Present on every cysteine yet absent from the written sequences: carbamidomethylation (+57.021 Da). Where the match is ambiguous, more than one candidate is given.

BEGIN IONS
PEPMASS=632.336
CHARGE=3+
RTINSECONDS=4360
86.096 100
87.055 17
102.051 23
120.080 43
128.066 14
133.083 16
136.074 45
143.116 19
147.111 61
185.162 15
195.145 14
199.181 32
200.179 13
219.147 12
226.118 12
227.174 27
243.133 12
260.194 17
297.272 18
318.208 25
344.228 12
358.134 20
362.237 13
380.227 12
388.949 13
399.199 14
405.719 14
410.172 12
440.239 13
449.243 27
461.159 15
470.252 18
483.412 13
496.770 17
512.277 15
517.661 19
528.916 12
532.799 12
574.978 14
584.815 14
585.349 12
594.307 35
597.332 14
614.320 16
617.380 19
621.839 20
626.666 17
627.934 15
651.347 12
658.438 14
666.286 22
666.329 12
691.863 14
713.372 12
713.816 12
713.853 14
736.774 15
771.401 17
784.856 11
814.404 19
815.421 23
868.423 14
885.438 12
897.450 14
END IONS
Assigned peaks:
147.111  y1
318.208  y2
651.347  y5
814.404  y6
885.438  y7
614.320  y11^2+
713.372  y13^2+
227.174  b2
470.252  b4
897.450  b9
399.199  y6-NH3^2+
868.423  y7-NH3
199.181  a2
626.666  parent-NH3^3+
86.096  immonium L/I
87.055  immonium N
120.080  immonium F
136.074  immonium Y
Interpretation: IINEPTAASLAYGFEK(carb)K
Conf.: likely, 65%
Lower-ranked matches: IINEPTAASLAYGFEKK(carb) - long shot, 25%
The doubt is over which residue is modified.
Neutral mass: 1893.986 Da

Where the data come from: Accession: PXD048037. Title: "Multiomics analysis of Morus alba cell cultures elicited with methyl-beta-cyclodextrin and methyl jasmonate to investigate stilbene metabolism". In terms of species, the sample is from Morus alba. Proteins were subjected to digestion with trypsin. Data were collected with CID fragmentation on 6550 iFunnel Q-TOF LC/MS.